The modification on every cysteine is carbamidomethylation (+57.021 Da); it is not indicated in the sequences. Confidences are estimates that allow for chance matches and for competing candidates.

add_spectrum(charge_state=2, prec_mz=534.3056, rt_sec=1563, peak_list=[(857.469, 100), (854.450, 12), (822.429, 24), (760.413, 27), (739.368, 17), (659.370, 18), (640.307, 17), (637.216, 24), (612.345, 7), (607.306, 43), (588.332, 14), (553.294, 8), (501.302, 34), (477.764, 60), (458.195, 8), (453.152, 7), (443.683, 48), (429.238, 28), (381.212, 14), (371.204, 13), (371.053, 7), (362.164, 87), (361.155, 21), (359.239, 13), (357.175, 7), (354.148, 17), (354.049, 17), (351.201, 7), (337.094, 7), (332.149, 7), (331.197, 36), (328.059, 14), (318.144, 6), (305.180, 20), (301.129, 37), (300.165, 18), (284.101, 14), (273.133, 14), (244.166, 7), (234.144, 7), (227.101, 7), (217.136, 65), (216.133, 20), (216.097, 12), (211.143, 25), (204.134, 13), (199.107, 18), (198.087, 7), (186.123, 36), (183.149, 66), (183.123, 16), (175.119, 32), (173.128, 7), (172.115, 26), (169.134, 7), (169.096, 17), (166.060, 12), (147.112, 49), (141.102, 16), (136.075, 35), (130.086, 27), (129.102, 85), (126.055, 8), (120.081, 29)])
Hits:
  LPPTASPVSAK 98%
Modifications: none; Elemental formula: C48H82N12O15; Share of listed intensity explained: 37%; Backbone bonds with an ion: 8 of 10; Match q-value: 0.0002; Protein match: Protein deacetylase HDAC6 (Hdac6, Q9Z2V5); Location: 854-864; Organism: Mus musculus; Precursor neutral mass: 1066.597 Da
Peak assignments: 857.469 y9, 129.102 y1-H2O, 183.149 a2, 477.764 y10²⁺, 147.112 y1, 501.302 y5, 429.238 y9²⁺, 760.413 y8, 130.086 y1-NH3, 211.143 b2, 305.180 y3, 659.370 y7, 588.332 y6, 553.294 int. PTASPV, 357.175 int. PTAS

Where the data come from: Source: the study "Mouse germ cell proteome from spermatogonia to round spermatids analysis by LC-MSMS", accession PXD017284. The sample originates from Mus musculus. Experimental condition: material: male germ cells; fraction: fraction 4. Digestion was done with trypsin. Instrument: Q Exactive HF, HCD.